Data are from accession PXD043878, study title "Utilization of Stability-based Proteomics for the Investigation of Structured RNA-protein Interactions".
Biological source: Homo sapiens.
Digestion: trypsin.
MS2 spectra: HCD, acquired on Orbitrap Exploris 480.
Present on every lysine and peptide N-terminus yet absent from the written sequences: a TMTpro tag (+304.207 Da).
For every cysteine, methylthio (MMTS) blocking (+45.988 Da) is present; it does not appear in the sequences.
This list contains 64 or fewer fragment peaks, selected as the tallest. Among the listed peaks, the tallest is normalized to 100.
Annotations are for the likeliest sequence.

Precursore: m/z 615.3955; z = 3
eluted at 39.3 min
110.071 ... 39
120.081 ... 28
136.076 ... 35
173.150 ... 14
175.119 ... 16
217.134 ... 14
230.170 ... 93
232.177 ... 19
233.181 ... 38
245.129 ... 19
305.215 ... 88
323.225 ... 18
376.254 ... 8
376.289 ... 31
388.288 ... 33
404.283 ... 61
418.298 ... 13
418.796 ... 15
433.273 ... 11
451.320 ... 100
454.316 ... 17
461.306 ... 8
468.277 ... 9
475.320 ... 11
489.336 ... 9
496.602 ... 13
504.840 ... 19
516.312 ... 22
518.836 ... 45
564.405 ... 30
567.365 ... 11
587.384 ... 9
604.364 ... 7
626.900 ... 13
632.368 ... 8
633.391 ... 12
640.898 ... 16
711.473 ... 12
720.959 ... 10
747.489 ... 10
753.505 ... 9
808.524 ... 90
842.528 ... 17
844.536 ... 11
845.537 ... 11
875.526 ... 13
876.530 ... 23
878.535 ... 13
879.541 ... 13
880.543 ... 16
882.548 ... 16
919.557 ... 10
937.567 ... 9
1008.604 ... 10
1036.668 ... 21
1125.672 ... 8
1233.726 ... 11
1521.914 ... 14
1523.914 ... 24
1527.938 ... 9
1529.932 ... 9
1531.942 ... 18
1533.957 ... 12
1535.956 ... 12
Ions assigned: 451.320 y1 +K, 564.405 y2 +I, 711.473 y3 +F, 808.524 y4 +P, 937.567 y5 +E, 1008.604 y6 +A, 720.959 y7++ +K, 404.283 b1 +V, 418.796 b2++ +K, 454.316 b3++ +A, 1036.668 b4 +E, 518.836 b4++, 567.365 b5++ +P, 640.898 b6++ +F, 919.557 y5-H2O, 376.289 a1, 633.391 KAE internal, 120.081 Imm-F, 305.215 whole tag
Suggested sequence: VKAEPFIK
Conf.: very high
Next best: none close
Chemical formula: C69[13C]21H149N13[15N]6O20; Calculated mass: 1843.1753 Da; Mass error: -5.8 ppm; Cleavages seen: 7 of 7; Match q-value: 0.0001; Protein match: Eukaryotic translation initiation factor 5 (EIF5, P55010); Location: 373-380; Species: Homo sapiens; Measured neutral mass: 1843.165 Da; Stretches of unproven order: none